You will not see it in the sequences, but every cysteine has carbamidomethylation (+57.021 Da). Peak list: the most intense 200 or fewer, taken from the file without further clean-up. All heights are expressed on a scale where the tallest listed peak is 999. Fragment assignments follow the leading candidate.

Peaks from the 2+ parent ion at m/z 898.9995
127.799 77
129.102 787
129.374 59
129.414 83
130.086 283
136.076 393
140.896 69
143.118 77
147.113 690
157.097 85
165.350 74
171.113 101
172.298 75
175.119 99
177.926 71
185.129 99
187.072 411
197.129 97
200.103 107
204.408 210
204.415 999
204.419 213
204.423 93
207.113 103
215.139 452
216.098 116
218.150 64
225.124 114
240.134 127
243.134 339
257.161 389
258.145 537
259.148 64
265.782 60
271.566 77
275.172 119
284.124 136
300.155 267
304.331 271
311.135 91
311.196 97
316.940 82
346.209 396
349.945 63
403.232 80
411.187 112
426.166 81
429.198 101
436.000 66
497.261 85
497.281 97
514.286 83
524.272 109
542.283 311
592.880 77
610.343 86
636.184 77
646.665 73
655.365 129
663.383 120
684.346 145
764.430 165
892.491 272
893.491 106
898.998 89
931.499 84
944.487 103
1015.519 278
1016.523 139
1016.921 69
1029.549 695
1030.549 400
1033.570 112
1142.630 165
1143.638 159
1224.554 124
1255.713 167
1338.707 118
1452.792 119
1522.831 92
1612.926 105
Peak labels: 129.10 y1-H2O, 130.09 y1-NH3, 143.12 int GL-CO, 147.11 y1, 171.11 int GL, 185.13 int LA, 187.07 int EG, 200.10 int AQ, 215.14 a2, 225.12 b2-H2O, 243.13 b2, 257.16 y2-H2O, 258.15 y2-NH3, 259.15 y2-NH3 13C, 275.17 y2, 300.16 int LEG, 346.21 y3, 411.19 b4-H2O, 429.20 b4, 514.29 a5, 524.27 b5-H2O, 542.28 b5, 655.37 b6, 663.38 y6, 764.43 y7, 892.49 y8, 893.49 y8 13C, 899.00 precursor 2+, 1029.55 y9, 1030.55 y9 13C, 1033.57 b9, 1142.63 y10, 1143.64 y10 13C, 1255.71 y11, 1338.71 b12, 1522.83 b14
Putative peptide: ELEGLLIHQTGFLAQK
Confidence: 0.99
Not ruled out: none
Mods: none
Elemental formula: C82H133N21O24
Matched intensity: 60%
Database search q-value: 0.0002
Precursor neutral mass: 1795.984 Da

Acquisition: The proteins had been digested by trypsin. Instrument: Q Exactive.